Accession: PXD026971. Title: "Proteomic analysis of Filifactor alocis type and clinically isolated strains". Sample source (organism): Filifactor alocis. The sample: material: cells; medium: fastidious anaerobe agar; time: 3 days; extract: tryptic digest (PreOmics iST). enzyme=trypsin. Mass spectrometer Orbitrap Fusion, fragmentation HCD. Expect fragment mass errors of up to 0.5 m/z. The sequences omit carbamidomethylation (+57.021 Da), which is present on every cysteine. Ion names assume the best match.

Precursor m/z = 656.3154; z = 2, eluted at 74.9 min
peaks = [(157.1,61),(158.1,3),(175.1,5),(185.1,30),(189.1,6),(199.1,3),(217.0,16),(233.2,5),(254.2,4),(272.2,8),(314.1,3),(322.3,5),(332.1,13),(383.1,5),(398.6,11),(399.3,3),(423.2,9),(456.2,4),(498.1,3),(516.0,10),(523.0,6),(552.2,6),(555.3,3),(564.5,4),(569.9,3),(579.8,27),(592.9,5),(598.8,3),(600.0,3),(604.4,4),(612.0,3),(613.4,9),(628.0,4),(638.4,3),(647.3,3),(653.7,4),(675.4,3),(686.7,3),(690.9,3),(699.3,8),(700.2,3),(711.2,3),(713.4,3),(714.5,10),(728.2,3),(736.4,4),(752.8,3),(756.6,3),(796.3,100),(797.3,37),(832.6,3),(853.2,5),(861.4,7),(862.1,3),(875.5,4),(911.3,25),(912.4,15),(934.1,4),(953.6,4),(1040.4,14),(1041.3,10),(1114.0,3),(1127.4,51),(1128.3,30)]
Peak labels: y1 +R at 175.1, y2 +F at 322.3, y3 +T at 423.2, y4 +E at 552.2, y5 +F at 699.3, y6 +P at 796.3, y6^2 at 398.6, y7 +D at 911.3, y7^2 at 456.2, y8 +E at 1040.4, y9 +S at 1127.4, b2 +AL at 185.1, b3 +S at 272.2, b5 +ED at 516.0, b6 +P at 613.4, b3-H2O at 254.2, b4-H2O at 383.1, b5-H2O at 498.1, a2 at 157.1, parent-H2O^2 at 647.3, y5 iso1 at 700.2, y6 iso1 at 797.3, y7 iso1 at 912.4, y8 iso1 at 1041.3, y9 iso1 at 1128.3
Putative IDs:
- ALSEDPFETFR, probability 99%
PTMs: none
Elemental formula: C59H86N14O20
Theoretical neutral mass: 1310.6143 Da
Share of listed intensity explained: 71%
Backbone bonds with an ion: 9 of 10
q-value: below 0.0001
Measured neutral mass: 1310.616 Da